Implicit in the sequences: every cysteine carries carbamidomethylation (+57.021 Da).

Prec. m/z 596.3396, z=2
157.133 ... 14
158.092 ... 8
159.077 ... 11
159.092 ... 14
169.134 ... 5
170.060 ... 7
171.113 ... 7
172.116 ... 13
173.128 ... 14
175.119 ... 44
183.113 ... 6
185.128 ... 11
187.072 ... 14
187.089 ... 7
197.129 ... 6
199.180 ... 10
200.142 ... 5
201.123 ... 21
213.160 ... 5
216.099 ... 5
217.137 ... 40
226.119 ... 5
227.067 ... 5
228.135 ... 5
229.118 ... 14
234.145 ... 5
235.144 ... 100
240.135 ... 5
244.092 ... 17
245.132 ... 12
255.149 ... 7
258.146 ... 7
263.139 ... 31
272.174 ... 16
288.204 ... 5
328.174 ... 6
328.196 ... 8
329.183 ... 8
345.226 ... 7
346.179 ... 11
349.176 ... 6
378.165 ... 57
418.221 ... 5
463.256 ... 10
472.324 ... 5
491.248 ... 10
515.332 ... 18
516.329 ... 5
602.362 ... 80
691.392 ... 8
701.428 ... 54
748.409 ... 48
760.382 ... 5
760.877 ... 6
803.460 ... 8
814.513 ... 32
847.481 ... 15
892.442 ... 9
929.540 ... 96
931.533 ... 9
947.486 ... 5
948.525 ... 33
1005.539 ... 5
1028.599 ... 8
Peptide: YVDLVSGIAVR
Conf.: firm
Modifications: none; Chemical formula: C54H90N14O16; Precursor mass error: -1.1 ppm; Bond coverage: 8 of 10
Assigned peaks: 157.133: int IA-28 | 158.092: y1-17 | 171.113: int GI | 175.119: y1 | 185.128: int IA | 201.123: int DL-28 | 213.160: int LV | 229.118: int DL | 235.144: a2 | 240.135: int SGI-18 | 258.146: int SGI | 263.139: b2 | 328.196: y3-17 | 329.183: int SGIA | 345.226: y3 | 378.165: b3 | 463.256: a4 | 491.248: b4 | 515.332: y5 | 602.362: y6 | 701.428: y7 | 814.513: y8 | 929.540: y9 | 1028.599: y10

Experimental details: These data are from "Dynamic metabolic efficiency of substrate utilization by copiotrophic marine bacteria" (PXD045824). Species in the dataset: Alteromonas macleodii and Ruegeria pomeroyi DSS-3. The sample: strain: DSS-3; material: cells; medium: acetate. Cleaved with trypsin. Instrument for these spectra: Orbitrap Fusion.